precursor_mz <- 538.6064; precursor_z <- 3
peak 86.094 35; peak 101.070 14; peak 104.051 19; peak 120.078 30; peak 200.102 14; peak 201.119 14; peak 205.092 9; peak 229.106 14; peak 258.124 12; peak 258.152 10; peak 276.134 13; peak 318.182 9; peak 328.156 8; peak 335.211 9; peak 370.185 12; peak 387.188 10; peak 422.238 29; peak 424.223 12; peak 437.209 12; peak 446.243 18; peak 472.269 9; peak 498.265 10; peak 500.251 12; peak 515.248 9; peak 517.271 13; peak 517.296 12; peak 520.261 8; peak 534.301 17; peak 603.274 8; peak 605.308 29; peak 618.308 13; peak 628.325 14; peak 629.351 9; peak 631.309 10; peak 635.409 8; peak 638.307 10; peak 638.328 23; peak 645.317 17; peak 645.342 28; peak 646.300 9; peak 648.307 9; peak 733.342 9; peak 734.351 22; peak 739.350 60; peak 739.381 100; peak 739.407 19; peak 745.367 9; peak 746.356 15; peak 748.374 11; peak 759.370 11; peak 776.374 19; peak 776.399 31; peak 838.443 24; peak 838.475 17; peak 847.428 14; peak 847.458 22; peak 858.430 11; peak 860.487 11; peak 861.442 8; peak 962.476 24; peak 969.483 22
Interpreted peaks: y3 422.238, y5 638.307, y6 739.350, y6++ 370.185, y7 838.443, y8 969.483, b3 318.182, b4 446.243, b5 517.271, b6 645.342, b7 776.374, b5-NH3 500.251, b8-NH3 858.430, imm L/I 86.094, imm Q 101.070, imm M 104.051, imm F 120.078
Suggested sequence: FGIQAQMVTTDFQK
P(correct): 99%
PTMs: none | Elemental formula: C72H112N18O22S | Calculated monoisotopic mass: 1612.7919 Da | Precursor mass error: +3.4 ppm | Explained intensity: 35% | Bonds covered: 8 of 13 | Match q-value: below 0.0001 | Stretches of unproven order: F1-I3, T10-D11, F12-K14

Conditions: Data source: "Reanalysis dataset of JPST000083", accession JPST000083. The sample was sourced from Homo sapiens. Recorded for this sample: strain: 414C2 induced pluripotent stem cell line; material: cells. The peptides result from digestion with trypsin. The instrument in this experiment was TripleTOF 5600.